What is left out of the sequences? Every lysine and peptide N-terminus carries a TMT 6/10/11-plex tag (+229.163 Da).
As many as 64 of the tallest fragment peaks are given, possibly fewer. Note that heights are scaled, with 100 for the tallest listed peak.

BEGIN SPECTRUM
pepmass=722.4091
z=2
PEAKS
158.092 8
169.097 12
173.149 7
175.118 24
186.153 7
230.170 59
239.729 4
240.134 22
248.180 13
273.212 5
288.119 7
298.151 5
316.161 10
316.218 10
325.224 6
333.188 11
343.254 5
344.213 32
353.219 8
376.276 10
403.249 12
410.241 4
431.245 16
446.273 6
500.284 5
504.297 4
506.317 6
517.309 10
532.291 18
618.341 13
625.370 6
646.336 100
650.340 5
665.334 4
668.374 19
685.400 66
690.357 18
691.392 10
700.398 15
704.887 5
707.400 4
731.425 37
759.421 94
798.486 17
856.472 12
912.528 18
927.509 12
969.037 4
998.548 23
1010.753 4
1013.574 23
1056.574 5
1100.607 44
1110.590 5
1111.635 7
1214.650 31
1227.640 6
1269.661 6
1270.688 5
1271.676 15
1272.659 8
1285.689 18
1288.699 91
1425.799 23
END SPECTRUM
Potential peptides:
- NSTNIPAALGTR 99%
Molecular formula: C58[13C]4H107N18[15N]O20
Mass error: -0.5 ppm
Cleavages seen: 10 of 11
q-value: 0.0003
Protein match: Transforming acidic coiled-coil containing protein 1 (TACC1, A0A8C0N328)
Neutral mass: 1442.804 Da
Peak labels:
y1-NH3	158.092
int PA	169.097
y1	175.118
intact tag	230.170
int PAA	240.134
y3-NH3	316.161
a1	316.218
y3	333.188
b1	344.213
int IPAA	353.219
a2	403.249
int PAALG	410.241
b2	431.245
y4	446.273
y5-NH3	500.284
a3	504.297
y5	517.309
b3	532.291
a4	618.341
b4	646.336
y7-NH3	668.374
y7	685.400
a5	731.425
b5	759.421
y8	798.486
b6	856.472
y9	912.528
b7	927.509
b8	998.548
y10	1013.574
y11	1100.607
b9	1111.635

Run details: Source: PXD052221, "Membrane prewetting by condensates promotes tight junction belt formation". Organism: Canis lupus familiaris. Time-resolved APEX2 proximity proteomics of ZO-1 in MDCK-II cells after a calcium switch, to follow how tight junction composition changes during belt assembly. Samples are compared with the calcium-depleted state (time zero) using TMT10plex labelling. Recorded for this sample: strain: MDCK-II. Proteins were proteolysed with trypsin. Analysis was carried out on Orbitrap Fusion Lumos.